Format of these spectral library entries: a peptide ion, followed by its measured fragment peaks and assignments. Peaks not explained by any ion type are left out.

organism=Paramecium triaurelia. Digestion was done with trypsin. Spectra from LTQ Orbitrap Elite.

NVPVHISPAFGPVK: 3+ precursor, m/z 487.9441
110.071 <11> (Imm-H);
120.080 <5> (Imm-F);
130.086 <2> (y1-NH3);
147.112 <5> (y1);
186.123 <100> (a2);
197.127 <4> (VP internal);
209.139 <1> (VH-CO internal);
214.118 <16> (b2);
223.154 <7> (HI-CO internal);
237.134 <5> (VH internal);
251.150 <10> (HI internal);
334.186 <24> (PVH internal);
343.231 <7> (y3);
358.210 <10> (y7(2+));
400.254 <14> (y4);
416.907 <3> (y12(3+));
447.272 <8> (PVHI internal);
526.797 <79> (y10(2+));
531.790 <2> (b10(2+));
534.303 <9> (PVHIS internal);
547.324 <16> (y5);
576.332 <13> (y11(2+));
615.853 <5> (y12-H2O(2+));
618.361 <7> (y6);
624.858 <75> (y12(2+));
674.391 <3> (y13(2+));
715.414 <31> (y7);
802.445 <52> (y8);
915.529 <37> (y9);
1052.589 <15> (y10);
1151.660 <2> (y11)
Estimated probability: 0.99